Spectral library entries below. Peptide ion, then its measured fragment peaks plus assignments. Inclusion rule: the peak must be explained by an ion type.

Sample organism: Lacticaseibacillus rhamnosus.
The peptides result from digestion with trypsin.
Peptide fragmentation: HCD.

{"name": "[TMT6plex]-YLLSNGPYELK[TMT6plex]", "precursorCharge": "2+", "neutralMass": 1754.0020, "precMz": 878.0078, "x": [230.170, 365.239, 376.276, 393.234, 478.322, 489.361, 506.319, 591.409, 618.401, 619.401, 706.435, 820.478, 868.997, 869.495, 935.541, 1049.584, 1136.616, 1137.614, 1249.700, 1266.652, 1362.779, 1379.740], "relInt": [1.00, 0.24, 0.82, 0.83, 0.12, 0.31, 0.80, 0.13, 0.15, 0.65, 0.43, 0.39, 0.16, 0.42, 0.51, 0.18, 0.47, 0.49, 0.25, 0.16, 0.18, 0.12], "ion": ["intact tag", "a1", "y1", "b1", "a2", "y2", "b2", "a3", "y3", "b3", "b4", "b5", "precursor-H2O 2+", "precursor-NH3 2+", "y6", "y7", "y8", "b8", "y9", "b9", "y10", "b10"]}
Estimated probability: 0.98

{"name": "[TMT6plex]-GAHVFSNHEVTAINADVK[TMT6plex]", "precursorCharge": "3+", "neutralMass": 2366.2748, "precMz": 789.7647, "x": [110.071, 230.170, 248.147, 267.109, 297.681, 358.229, 371.215, 376.276, 405.727, 462.748, 471.753, 475.344, 495.288, 531.279, 531.770, 540.283, 566.361, 590.371, 594.356, 595.799, 596.293, 604.804, 645.828, 654.338, 661.409, 695.857, 704.862, 731.375, 731.876, 740.380, 758.425, 775.451, 783.761, 784.093, 796.922, 828.458, 853.947, 888.537, 914.504, 924.487, 942.499, 946.976, 959.573, 1060.620, 1079.558, 1159.688, 1288.728], "relInt": [0.31, 0.12, 0.03, 0.06, 0.05, 0.06, 0.03, 0.27, 0.04, 0.06, 0.09, 0.44, 0.15, 0.05, 0.07, 0.41, 0.04, 0.20, 0.21, 0.04, 0.16, 1.00, 0.06, 0.45, 0.22, 0.47, 0.18, 0.20, 0.21, 0.20, 0.04, 0.46, 0.03, 0.09, 0.05, 0.07, 0.04, 0.25, 0.03, 0.03, 0.30, 0.03, 0.20, 0.31, 0.03, 0.18, 0.07], "ion": ["immonium H", "intact tag", "b3 2+", "internal-HE", "b4 2+", "b2", "b5 2+", "y1", "b6-H2O 2+", "b7-H2O 2+", "b7 2+", "y2", "b3", "b8-H2O 2+", "b8-NH3 2+", "b8 2+", "a4", "y3", "b4", "b9-H2O 2+", "b9-NH3 2+", "b9 2+", "b10-NH3 2+", "b10 2+", "y4", "b11-H2O 2+", "b11 2+", "b12-H2O 2+", "b12-H2O 2+ 13C", "b12 2+", "y5-NH3", "y5", "precursor-H2O 3+", "precursor-NH3 3+", "b13 2+", "b6", "b14 2+", "y6", "a7", "b7-H2O", "b7", "b16 2+", "y7", "y8", "b8", "y9", "y10"]}
Estimated probability: 0.99